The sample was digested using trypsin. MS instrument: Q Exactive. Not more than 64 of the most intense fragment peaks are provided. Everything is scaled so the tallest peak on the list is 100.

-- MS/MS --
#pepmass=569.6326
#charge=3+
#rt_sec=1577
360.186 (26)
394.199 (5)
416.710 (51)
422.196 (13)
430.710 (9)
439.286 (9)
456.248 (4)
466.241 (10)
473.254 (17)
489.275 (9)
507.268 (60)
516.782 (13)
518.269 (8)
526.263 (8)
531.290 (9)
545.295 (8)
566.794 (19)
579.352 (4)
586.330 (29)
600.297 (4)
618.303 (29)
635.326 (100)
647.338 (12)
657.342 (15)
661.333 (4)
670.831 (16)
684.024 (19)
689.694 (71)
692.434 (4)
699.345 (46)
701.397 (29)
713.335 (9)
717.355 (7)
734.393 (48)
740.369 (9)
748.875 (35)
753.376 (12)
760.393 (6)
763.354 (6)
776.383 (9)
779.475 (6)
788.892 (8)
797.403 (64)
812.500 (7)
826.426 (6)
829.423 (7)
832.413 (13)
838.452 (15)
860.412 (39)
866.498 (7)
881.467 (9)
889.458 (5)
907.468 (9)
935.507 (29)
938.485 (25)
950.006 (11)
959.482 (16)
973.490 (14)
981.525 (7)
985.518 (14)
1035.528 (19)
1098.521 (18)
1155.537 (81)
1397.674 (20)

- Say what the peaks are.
  y4 at 507.27, y5 at 635.33, y6 at 734.39, y7 at 881.47, y8 at 938.49, y9 at 1098.52, y10 at 1155.54, y11(2+) at 670.83, y12 at 1397.67, y12(2+) at 699.35, y13(2+) at 748.88, y14(2+) at 797.40, b8 at 826.43, b9 at 973.49, y5-NH3 at 618.30, y13-NH3(2+) at 740.37, y14-NH3(2+) at 788.89

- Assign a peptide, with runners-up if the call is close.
  IPVGK[Carbamidomethyl]GC[Carbamidomethyl]GFVQFANR, fairly confident, 90%

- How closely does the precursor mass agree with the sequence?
  A theoretical m/z of 569.6314 puts the error at +2.2 ppm.

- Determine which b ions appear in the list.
  b8 and b9.

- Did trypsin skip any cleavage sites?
  No missed cleavages.

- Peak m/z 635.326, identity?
  The peak at m/z 635.326 comes from y5, that is, the last 5 residues (QFANR), charge 1+.